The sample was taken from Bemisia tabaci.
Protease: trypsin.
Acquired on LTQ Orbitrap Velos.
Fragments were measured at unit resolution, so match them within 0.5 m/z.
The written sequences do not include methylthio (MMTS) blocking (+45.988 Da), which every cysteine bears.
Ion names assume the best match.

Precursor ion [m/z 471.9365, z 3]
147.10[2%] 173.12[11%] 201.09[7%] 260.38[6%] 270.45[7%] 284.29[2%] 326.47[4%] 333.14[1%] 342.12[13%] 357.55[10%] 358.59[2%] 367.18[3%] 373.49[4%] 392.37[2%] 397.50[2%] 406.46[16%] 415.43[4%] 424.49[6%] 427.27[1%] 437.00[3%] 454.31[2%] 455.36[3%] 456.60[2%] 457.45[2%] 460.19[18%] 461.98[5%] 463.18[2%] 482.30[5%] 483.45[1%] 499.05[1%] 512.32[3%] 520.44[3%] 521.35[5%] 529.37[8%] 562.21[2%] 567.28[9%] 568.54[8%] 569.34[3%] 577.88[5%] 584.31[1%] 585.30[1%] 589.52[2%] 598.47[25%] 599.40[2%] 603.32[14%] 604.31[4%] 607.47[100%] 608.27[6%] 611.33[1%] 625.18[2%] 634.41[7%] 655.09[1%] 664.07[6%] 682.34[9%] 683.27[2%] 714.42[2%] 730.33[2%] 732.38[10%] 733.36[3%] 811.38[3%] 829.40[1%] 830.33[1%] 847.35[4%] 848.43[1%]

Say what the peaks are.
603.32 [y5] | 732.38 [y6 +E] | 847.35 [y7 +D] | 529.37 [y9²⁺ +PL] | 607.47 [y10²⁺ +R] | 664.07 [y11²⁺ +L] | 201.09 [b2 +SL] | 454.31 [b4 +RP] | 567.28 [b5 +L] | 682.34 [b6 +D] | 342.12 [b6²⁺] | 811.38 [b7 +E] | 406.46 [b7²⁺] | 521.35 [b9²⁺ +ET] | 577.88 [b10²⁺ +I] | 634.41 [b11²⁺ +L] | 598.47 [y10-H2O²⁺] | 173.12 [a2] | 604.31 [y5 M+1] | 683.27 [b6 M+1] | 733.36 [y6 M+1] | 848.43 [y7 M+1]

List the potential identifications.
SLRPLDEETILK
Conf.: near certain, 99%
Close rivals: -